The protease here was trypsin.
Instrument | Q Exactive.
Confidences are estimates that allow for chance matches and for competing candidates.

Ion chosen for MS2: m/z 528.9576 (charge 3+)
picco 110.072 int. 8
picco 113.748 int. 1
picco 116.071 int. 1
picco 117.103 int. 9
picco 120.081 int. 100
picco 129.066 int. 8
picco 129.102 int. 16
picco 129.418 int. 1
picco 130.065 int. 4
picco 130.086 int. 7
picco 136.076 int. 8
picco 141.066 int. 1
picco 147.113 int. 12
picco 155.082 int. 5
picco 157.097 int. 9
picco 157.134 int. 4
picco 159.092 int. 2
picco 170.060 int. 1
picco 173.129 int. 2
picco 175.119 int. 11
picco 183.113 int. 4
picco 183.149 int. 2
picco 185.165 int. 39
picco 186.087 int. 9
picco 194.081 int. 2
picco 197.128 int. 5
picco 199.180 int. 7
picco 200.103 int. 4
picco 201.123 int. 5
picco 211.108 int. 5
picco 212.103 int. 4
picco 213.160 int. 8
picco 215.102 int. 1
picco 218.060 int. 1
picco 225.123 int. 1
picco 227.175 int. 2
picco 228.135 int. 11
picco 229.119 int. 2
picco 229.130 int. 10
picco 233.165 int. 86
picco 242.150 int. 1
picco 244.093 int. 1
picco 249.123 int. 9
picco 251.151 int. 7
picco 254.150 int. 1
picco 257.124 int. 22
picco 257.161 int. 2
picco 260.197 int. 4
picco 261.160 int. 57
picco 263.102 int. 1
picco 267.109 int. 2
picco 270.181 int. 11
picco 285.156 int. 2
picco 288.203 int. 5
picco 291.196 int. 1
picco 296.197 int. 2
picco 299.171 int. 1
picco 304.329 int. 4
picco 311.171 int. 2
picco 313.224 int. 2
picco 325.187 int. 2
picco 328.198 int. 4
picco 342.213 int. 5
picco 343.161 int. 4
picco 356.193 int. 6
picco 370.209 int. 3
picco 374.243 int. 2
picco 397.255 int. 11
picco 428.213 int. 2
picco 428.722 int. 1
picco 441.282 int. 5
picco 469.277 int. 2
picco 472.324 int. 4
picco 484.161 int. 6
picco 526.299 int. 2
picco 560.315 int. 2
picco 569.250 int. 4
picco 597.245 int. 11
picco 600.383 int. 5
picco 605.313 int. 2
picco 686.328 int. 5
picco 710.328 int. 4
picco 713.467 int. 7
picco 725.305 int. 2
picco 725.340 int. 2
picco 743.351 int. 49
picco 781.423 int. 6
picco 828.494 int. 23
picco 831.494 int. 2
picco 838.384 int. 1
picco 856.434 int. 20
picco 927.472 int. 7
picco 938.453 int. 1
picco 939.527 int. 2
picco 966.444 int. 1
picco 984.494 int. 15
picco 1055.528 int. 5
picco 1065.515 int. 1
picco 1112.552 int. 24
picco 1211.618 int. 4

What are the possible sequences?
IFIVGAGAIGC(cam)EHLK [very strong, 99%]

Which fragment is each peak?
y1 +K at 147.113, y2 +L at 260.197, y3 +H at 397.255, y4 +E at 526.299, y5 +C(cam) at 686.328, y6 +G at 743.351, y7 +I at 856.434, y7^2 at 428.722, y8 +A at 927.472, y9 +G at 984.494, y10 +A at 1055.528, y11 +G at 1112.552, y12 +V at 1211.618, b2 +IF at 261.160, b3 +I at 374.243, y1-18 at 129.102, y1-17 at 130.086, y6-18 at 725.340, a2 at 233.165, internal GA at 129.066, internal VG at 157.097, internal IV-28 at 185.165, internal GAG at 186.087, internal AGA at 200.103, internal IV at 213.160, internal GC(cam) at 218.060, internal VGA at 228.135, internal GAI at 242.150, internal HL at 251.151, internal GAGA at 257.124, internal EH at 267.109, internal IVG at 270.181, internal VGAG at 285.156, internal GAIG at 299.171, internal GC(cam)EH at 484.161, imm. H at 110.072, imm. F at 120.081

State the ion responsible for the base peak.
The ion observed at m/z 120.081 is imm. F. It represents the immonium ion of phenylalanine.

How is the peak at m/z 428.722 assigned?
m/z 428.722: y7^2, the last 7 residues (IGCEHLK), charge 2+.